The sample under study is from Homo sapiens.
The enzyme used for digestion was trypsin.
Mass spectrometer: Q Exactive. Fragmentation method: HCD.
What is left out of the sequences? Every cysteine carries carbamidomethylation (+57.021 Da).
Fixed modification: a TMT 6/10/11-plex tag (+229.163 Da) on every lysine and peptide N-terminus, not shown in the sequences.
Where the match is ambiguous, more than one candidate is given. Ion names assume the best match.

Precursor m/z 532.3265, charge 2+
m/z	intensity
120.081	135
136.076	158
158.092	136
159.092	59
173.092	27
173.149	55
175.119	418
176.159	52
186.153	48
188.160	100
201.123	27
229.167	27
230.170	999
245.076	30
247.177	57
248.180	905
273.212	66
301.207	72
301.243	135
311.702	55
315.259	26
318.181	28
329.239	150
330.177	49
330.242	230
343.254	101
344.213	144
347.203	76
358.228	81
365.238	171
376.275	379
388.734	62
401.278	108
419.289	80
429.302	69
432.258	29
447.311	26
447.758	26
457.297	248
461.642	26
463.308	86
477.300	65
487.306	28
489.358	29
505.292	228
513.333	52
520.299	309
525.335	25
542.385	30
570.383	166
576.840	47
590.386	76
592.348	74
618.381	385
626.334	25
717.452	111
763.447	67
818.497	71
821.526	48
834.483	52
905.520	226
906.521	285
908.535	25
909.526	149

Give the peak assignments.
m/z 175.119: y1
m/z 347.203: y3
m/z 763.447: y7
m/z 301.207: b1
m/z 358.228: b2
m/z 505.292: b3
m/z 618.381: b4
m/z 717.452: b5
m/z 818.497: b6
m/z 158.092: y1-NH3
m/z 330.177: y3-NH3
m/z 273.212: a1
m/z 477.300: a3
m/z 590.386: a4
m/z 318.181: internal-GFL
m/z 120.081: Imm-F
m/z 230.170: whole tag

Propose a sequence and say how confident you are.
AGFLVTAR - 99%